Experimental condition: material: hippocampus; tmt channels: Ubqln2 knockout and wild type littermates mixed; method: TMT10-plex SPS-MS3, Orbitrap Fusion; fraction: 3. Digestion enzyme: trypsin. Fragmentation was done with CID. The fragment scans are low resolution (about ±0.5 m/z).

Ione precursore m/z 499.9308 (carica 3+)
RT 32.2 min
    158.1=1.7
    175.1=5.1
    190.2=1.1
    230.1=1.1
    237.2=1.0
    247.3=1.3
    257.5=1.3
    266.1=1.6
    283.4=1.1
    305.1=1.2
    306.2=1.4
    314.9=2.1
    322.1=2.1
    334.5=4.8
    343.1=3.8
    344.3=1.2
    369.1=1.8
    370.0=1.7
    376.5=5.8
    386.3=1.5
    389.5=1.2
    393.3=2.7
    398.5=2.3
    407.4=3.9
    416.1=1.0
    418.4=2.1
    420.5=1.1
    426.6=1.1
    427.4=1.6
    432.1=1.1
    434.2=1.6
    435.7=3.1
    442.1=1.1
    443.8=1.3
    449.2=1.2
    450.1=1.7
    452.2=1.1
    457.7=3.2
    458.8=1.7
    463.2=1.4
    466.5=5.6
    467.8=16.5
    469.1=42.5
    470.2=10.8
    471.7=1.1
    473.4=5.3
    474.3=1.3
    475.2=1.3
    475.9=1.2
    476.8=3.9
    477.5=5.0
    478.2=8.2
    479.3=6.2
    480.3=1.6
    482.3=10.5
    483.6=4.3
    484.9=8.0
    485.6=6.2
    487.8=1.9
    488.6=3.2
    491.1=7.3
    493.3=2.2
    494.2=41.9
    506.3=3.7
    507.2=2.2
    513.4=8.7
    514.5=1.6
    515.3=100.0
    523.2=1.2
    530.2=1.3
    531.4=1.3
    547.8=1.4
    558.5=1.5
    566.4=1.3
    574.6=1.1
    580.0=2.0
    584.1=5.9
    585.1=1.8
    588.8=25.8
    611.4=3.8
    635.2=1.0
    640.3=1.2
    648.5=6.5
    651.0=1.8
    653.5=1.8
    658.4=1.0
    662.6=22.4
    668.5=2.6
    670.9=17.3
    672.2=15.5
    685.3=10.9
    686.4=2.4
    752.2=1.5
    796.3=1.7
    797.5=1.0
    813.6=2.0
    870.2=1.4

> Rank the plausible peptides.
1. [+229.1629]-RQNGQTDFFR	confident, 99%

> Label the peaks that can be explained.
175.1	y_1+
322.1	y_2+
435.7	y_7++
457.7	b_6++
469.1	y_3+
470.2	y_3+ iso1
494.2	prec-H2O+++
515.3	b_7++
584.1	y_4+
585.1	y_4+ iso1
588.8	b_8++
611.4	b_3-NH3+
662.6	b_9++
685.3	b_4+ or y_5+

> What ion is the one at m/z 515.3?
The identity of the m/z 515.3 peak is b_7++: the first 7 residues (RQNGQTD), charge 2+.

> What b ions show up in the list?
b6, b7, b8 and b9.

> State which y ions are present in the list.
y1, y2, y3, y4 and y7.